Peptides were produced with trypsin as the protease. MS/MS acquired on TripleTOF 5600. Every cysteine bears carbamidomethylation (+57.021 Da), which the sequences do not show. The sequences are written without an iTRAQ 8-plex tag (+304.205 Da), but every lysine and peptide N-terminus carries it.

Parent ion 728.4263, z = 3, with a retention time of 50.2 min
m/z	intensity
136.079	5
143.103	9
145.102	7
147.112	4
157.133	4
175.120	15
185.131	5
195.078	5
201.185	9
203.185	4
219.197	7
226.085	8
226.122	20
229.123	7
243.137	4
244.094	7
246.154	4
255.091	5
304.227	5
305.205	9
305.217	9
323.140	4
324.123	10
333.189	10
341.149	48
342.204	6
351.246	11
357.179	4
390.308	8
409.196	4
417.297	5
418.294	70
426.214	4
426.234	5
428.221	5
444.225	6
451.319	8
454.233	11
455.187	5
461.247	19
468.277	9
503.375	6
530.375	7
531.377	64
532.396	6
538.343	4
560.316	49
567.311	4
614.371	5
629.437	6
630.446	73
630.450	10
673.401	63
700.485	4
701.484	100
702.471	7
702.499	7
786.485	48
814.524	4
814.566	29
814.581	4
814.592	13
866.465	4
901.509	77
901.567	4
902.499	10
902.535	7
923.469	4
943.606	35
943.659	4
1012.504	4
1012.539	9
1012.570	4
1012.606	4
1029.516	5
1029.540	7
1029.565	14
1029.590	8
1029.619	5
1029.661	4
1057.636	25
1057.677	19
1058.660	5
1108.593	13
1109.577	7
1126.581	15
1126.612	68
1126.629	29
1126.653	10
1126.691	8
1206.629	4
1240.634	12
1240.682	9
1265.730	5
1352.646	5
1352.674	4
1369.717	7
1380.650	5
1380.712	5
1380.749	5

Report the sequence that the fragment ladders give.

In neutral form, the 3+ precursor at m/z 728.4263 has a mass of 2182.257 Da.

y series (read from the C-terminus; start 19.018, water plus a proton):
y1 175.120: +156.102 = R
y2 246.154: +71.034 = A
y3 333.189: +87.035 = S
y4 461.247: +128.058 = Q
y5 560.316: +99.069 = V
y6 673.401: +113.085 = L/I
y7 786.485: +113.084 = L/I
y8 901.509: +115.024 = D
y9 1029.565: +128.056 = Q
y10 1126.629: +97.064 = P
y11 1240.682: +114.053 = N
y12 1369.717: +129.035 = E
From the last y ion up to MH+: 813.55 = an unassigned stretch

b ladder (N-terminus first), start = proton (1.007):
b1 418.294: +417.287 = L/I with the terminal +304.21
b2 531.377: +113.083 = L/I
b3 630.450: +99.073 = V
b4 701.484: +71.034 = A
b5 814.566: +113.082 = L/I
b6 943.606: +129.040 = E
b7 1057.636: +114.030 = N

So the match is IIVAIENPQDIIVQSAR, and its mass works out to 2182.263 Da. Note that the steps do not separate L from I.

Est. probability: 99%
Ion assignments:
701.484  b4
901.509  y8
418.294  b1
531.377  b2
673.401  y6
560.316  y5
786.485  y7
341.149  int(ENP)
943.606  b6
1126.629  y10
814.566  b5
1057.636  b7
461.247  y4
175.120  y1
1029.565  y9
1108.593  y10-H2O
454.233  int(IENP)
333.189  y3
630.450  b3
1012.539  y9-NH3
1240.682  y11
390.308  a1
244.094  int(EN)
1109.577  y10-NH3
1369.717  y12
342.204  int(DII)
444.225  y4-NH3
1380.749  b10-NH3
455.187  int(NPQD)
185.131  int(AI)
1265.730  b9-NH3
246.154  y2
1029.661  a7
567.311  int(PQDII)
357.179  int(IEN)
1352.674  y12-NH3
157.133  int(AI-CO)